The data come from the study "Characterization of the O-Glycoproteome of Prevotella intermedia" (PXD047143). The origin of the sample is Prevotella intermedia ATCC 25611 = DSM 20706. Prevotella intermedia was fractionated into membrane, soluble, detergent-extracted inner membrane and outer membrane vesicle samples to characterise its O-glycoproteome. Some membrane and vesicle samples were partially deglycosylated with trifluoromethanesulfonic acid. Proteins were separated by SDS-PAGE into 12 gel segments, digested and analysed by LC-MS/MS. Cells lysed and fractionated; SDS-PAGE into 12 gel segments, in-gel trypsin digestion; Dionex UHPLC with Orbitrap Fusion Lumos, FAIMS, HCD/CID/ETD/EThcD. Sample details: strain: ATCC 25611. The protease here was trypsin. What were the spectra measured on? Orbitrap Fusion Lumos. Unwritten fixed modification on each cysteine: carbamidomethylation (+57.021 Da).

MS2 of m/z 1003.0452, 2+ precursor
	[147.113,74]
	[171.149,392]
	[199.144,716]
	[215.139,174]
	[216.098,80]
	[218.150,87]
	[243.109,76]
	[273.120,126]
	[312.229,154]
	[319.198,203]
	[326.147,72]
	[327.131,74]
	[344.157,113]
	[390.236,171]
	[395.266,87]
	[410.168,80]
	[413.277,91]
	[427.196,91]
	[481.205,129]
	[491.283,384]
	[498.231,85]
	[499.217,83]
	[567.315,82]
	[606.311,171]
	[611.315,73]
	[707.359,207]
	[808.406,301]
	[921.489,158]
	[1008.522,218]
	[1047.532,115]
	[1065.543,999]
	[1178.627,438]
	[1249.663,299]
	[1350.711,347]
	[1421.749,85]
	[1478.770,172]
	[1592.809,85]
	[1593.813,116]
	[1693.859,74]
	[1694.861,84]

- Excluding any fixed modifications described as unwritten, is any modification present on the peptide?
  No reportable modification.

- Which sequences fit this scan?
  VVITNGATAIGSLTTDTATAK
Posterior probability: 99%
Runners-up: none in contention

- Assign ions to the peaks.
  [(147.113, "y1"), (171.149, "a2"), (199.144, "b2"), (215.139, "IT internal"), (216.098, "TN internal"), (218.150, "y2"), (243.109, "NGA internal"), (273.120, "TNG internal"), (312.229, "b3"), (319.198, "y3"), (344.157, "TNGA internal"), (390.236, "y4"), (395.266, "b4-H2O"), (413.277, "b4"), (491.283, "y5"), (567.315, "b6-NH3"), (606.311, "y6"), (707.359, "y7"), (808.406, "y8"), (921.489, "y9"), (1008.522, "y10"), (1047.532, "y11-H2O"), (1065.543, "y11"), (1178.627, "y12"), (1249.663, "y13"), (1350.711, "y14"), (1421.749, "y15"), (1478.770, "y16"), (1592.809, "y17"), (1593.813, "y17 isotope"), (1693.859, "y18"), (1694.861, "y18 isotope")]